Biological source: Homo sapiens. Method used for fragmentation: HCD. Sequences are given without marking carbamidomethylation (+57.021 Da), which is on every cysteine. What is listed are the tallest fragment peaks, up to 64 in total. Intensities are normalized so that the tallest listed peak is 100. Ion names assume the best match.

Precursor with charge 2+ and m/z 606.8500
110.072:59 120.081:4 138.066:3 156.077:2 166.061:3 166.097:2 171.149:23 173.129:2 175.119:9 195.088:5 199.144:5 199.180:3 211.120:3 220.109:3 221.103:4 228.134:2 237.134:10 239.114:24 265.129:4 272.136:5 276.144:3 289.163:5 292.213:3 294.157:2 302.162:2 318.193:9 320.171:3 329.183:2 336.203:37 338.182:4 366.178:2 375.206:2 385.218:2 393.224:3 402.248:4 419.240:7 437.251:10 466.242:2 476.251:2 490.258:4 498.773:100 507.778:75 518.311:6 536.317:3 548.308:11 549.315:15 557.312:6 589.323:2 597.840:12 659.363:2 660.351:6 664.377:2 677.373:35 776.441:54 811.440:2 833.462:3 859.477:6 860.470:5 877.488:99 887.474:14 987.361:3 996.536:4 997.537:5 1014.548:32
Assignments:
- y1, 175.119
- y2, 289.163
- y3, 402.248
- y4, 549.315
- y5, 677.373
- y6, 776.441
- y7, 877.488
- y8, 1014.548
- y8^2+, 507.778
- y9^2+, 557.312
- b2, 199.144
- b3, 336.203
- b4, 437.251
- b5, 536.317
- b6, 664.377
- b7, 811.440
- y2-NH3, 272.136
- y3-NH3, 385.218
- y5-NH3, 660.351
- y7-H2O, 859.477
- y7-NH3, 860.470
- y8-H2O, 996.536
- y8-H2O^2+, 498.773
- y9-H2O^2+, 548.308
- b3-H2O, 318.193
- b4-H2O, 419.240
- b5-H2O, 518.311
- a2, 171.149
- parent-H2O^2+, 597.840
- int(HT-CO), 211.120
- int(HT-H2O), 221.103
- int(VQ), 228.134
- int(VH), 237.134
- int(HT), 239.114
- int(VHT-H2O), 320.171
- int(TVQ), 329.183
- int(VHT), 338.182
- int(HTVQ), 466.242
- int(TVQF), 476.251
- Imm-H, 110.072
- Imm-F, 120.081
- y8-H2O isotope, 997.537
Suggested sequence: VVHTVQFLNR (high, 90%)
PTMs: none
Monoisotopic mass: 1211.6775 Da
Residues whose order the peaks leave open: none